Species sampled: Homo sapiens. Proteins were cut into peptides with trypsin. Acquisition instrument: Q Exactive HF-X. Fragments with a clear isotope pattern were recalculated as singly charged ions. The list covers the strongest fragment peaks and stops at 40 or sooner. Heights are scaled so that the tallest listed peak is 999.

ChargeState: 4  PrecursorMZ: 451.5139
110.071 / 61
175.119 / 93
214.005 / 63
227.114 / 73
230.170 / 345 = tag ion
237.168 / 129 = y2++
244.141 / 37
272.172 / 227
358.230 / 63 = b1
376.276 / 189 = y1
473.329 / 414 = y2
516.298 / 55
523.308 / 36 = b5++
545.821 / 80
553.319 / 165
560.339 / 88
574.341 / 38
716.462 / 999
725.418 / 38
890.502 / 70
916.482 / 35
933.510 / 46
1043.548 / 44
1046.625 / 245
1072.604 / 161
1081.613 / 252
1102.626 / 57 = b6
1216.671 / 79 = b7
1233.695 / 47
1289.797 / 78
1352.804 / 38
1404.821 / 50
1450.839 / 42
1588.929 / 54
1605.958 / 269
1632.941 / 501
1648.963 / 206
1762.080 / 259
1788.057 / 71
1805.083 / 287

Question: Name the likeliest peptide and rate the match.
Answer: [TMT6plex]-QNTDK[TMT6plex]GNNPK[TMT6plex], 0.99